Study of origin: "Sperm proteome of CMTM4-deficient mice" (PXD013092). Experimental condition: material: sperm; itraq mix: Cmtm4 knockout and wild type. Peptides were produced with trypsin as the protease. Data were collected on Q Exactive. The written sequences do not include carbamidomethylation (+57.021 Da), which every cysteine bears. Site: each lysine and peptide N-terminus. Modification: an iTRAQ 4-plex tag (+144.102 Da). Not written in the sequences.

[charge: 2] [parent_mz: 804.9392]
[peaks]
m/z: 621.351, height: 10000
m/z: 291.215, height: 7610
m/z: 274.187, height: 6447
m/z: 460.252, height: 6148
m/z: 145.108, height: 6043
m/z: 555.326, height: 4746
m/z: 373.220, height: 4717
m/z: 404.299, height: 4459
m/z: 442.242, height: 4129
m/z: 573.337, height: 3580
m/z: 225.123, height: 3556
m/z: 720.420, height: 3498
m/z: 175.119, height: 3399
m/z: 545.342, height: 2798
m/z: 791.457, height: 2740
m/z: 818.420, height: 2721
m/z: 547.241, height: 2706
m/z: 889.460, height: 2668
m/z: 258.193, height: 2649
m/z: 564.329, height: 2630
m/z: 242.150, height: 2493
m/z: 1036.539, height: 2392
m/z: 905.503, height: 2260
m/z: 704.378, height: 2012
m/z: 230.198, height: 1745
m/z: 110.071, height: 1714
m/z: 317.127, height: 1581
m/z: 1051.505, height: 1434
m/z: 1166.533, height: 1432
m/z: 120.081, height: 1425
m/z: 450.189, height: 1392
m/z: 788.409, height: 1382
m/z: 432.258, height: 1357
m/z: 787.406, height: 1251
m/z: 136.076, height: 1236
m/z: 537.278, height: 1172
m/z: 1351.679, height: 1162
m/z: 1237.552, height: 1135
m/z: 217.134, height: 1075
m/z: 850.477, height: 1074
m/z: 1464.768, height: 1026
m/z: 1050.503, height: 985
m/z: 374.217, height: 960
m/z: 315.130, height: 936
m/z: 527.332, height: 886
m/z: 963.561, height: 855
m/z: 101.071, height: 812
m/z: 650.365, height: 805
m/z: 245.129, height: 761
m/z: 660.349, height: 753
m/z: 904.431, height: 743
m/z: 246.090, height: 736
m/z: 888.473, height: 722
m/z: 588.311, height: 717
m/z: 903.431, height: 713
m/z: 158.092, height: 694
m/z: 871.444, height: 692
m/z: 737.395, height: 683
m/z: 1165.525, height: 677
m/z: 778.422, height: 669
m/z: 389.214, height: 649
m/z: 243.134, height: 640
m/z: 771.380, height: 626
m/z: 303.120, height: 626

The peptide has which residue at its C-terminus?
Lysine (K).

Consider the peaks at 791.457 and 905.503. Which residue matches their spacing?
Spacing 114.046 -> asparagine (N), residue mass 114.043.

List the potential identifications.
IDSLMNAVGCLK (99%)

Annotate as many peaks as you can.
145.11 = whole tag, 230.20 = a1+, 246.09 = MN internal, 258.19 = b1+, 274.19 = y1-NH3+, 291.22 = y1+, 317.13 = MNA internal, 373.22 = b2+, 404.30 = y2+, 432.26 = a3+, 442.24 = b3-H2O+, 460.25 = b3+, 545.34 = a4+, 555.33 = b4-H2O+, 564.33 = y3+, 573.34 = b4+, 621.35 = y4+, 704.38 = b5+, 720.42 = y5+, 791.46 = y6+, 818.42 = b6+, 871.44 = b7-H2O+, 888.47 = y7-NH3+, 889.46 = b7+, 905.50 = y7+, 1036.54 = y8+, 1351.68 = y11+

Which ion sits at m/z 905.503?
Peak m/z 905.503 -> y7+: the last 7 residues (NAVGCLK), charge 1+.

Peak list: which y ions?
y1, y2, y3, y4, y5, y6, y7, y8 and y11.

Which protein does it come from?
Outer dense fiber protein 2 (Odf2, A3KGV1), residues 127 to 138; number of other genes with the same peptide: 1.

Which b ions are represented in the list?
b1, b2, b3, b4, b5, b6 and b7.